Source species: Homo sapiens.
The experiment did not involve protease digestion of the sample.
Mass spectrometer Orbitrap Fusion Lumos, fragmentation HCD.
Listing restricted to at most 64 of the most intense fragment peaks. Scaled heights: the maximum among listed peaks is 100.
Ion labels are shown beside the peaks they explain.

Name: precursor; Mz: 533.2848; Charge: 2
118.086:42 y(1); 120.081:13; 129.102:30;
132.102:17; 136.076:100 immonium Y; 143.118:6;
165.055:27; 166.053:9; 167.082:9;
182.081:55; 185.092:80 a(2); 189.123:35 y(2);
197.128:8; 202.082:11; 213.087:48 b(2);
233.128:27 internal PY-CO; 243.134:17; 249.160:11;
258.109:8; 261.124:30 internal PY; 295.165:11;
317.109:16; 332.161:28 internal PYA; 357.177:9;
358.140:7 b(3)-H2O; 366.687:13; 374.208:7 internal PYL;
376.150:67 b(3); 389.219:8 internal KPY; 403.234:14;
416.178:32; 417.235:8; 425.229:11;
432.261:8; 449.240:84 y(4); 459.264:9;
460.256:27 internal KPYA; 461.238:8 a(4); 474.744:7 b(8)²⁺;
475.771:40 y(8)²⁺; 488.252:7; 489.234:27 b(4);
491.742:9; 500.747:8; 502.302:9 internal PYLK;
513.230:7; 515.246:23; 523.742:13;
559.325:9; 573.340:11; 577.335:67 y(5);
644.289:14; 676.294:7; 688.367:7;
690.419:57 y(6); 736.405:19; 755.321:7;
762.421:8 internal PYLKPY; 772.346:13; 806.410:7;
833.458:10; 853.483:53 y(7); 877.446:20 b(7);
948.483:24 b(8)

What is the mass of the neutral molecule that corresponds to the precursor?
The calculation (m/z − 1.00728) × 2 returns 1064.555 Da.

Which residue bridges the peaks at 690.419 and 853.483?
That is a gap of 163.064, so it matches tyrosine (Y) (residue mass 163.063).

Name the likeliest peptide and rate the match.
DPYLKPYAV
Reliability: confident

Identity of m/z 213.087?
Peak m/z 213.087 -> b(2): the first 2 residues (DP), charge 1+.

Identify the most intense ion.
The peak at m/z 136.076 comes from immonium Y, that is, the immonium ion of tyrosine.

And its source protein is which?
1,4-alpha-glucan-branching enzyme (GBE1, Q04446), residues 35 to 43.

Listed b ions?
b2, b3, b4, b7 and b8.